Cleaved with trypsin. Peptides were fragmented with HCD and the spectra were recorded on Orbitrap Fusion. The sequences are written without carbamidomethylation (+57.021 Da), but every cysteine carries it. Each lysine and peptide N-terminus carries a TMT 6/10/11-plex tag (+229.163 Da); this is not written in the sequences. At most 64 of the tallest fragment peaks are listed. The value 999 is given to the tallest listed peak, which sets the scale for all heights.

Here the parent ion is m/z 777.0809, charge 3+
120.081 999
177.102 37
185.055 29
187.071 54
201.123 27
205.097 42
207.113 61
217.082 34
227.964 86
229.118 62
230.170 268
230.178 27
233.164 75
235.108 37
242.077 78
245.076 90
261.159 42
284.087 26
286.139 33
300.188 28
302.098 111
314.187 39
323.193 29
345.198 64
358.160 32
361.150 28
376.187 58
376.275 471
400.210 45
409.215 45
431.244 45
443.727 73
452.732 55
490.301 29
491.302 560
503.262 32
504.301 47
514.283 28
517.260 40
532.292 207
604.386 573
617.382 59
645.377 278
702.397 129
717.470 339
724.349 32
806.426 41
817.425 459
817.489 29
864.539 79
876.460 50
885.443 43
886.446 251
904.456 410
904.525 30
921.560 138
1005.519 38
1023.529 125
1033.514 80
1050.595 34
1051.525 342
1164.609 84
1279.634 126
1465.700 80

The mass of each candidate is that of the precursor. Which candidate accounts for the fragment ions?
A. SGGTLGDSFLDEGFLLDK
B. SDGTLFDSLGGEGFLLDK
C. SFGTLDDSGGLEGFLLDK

Best fit: A

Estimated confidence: 99%
Annotation: [(120.081, "imm(F)"), (177.102, "int(GF-28)"), (187.071, "int(EG)"), (201.123, "int(LD-28)"), (205.097, "int(GF)"), (207.113, "int(SF-28)"), (217.082, "int(DE-28)"), (229.118, "int(LD)"), (230.170, "cleaved tag"), (233.164, "int(FL-28)"), (235.108, "int(SF)"), (245.076, "int(DE)"), (261.159, "int(FL)"), (284.087, "int(DEG-18)"), (286.139, "int(LGD)"), (302.098, "int(DEG)"), (358.160, "int(LDE)"), (376.187, "int(FLD)"), (376.275, "y1"), (431.244, "b3"), (491.302, "y2"), (504.301, "a4"), (514.283, "b4-18"), (532.292, "b4"), (604.386, "y3"), (617.382, "a5"), (645.377, "b5"), (702.397, "b6"), (717.470, "y4"), (817.425, "b7"), (864.539, "y5"), (876.460, "a8"), (886.446, "b8-18"), (904.456, "b8"), (904.525, "y6-17"), (921.560, "y6"), (1023.529, "a9"), (1033.514, "b9-18"), (1050.595, "y7"), (1051.525, "b9"), (1164.609, "b10"), (1279.634, "b11"), (1465.700, "b13")]